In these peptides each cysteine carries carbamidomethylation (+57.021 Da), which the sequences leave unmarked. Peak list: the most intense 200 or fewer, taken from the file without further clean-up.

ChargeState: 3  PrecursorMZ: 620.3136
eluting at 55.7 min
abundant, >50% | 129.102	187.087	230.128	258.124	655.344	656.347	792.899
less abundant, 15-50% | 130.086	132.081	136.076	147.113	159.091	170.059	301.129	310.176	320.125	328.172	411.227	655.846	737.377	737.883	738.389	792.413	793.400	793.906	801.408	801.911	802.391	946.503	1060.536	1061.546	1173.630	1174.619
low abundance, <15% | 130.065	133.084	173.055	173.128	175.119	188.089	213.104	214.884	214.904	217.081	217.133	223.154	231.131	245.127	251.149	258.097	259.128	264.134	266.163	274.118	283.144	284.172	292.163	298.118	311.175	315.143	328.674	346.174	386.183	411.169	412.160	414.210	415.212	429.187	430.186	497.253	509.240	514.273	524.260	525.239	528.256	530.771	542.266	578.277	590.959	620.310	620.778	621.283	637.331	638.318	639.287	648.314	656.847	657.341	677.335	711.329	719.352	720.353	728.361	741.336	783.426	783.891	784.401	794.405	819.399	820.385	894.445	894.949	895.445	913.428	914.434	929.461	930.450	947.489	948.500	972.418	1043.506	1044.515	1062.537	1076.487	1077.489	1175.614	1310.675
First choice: AWQYHLNYKPFTYK (secure, 99%)
Modifications: none
Chemical formula: C92H123N21O21
Calculated monoisotopic mass: 1857.9202 Da
Bonds covered: 12 of 13
Neutral mass: 1857.919 Da
Stretches of unproven order: P10-F11
Explained peaks:
  129.10 y1-18
  130.09 y1-17
  136.08 imm(Y)
  147.11 y1
  159.09 imm(W)
  217.13 int. PF-28
  223.15 int. HL-28
  230.13 a2
  231.13 a2+i
  245.13 int. PF
  251.15 int. HL
  258.12 b2
  259.13 b2+i
  292.16 y2-18
  301.13 int. YH
  310.18 y2
  315.14 int. WQ
  328.17 y5(2+)
  328.67 y5(2+)+i
  346.17 int. PFT
  386.18 b3
  411.23 y3
  414.21 int. YHL
  415.21 int. YHL+i
  429.19 int. QYH
  509.24 int. PFTY
  528.26 int. YHLN
  530.77 y8(2+)
  620.31 parent(3+)
  637.33 y5-18
  638.32 y5-17
  655.34 y5
  656.35 y5+i
  728.36 y11-18(2+)
  737.38 y11(2+)
  737.88 y11(2+)+i
  738.39 y11(2+)+2i
  783.43 y6
  792.41 y12-18(2+)
  792.90 y12-17(2+)
  793.40 y12-17(2+)+i
  793.91 y12-17(2+)+2i
  794.41 y12-17(2+)+3i
  801.41 y12(2+)
  801.91 y12(2+)+i
  894.45 y13(2+)
  913.43 b7
  914.43 b7+i
  929.46 y7-17
  946.50 y7
  1043.51 y8-17
  1044.52 y8-17+i
  1060.54 y8
  1061.55 y8+i
  1076.49 b8
  1077.49 b8+i
  1173.63 y9
  1310.68 y10

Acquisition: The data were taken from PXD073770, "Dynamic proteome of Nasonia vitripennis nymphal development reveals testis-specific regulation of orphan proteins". The sample was obtained from Nasonia vitripennis. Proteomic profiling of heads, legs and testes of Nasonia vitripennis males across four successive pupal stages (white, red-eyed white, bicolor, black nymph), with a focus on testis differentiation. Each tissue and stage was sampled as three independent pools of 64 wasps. Protein digestion was performed with trypsin. For these measurements the instrument was Q Exactive HF.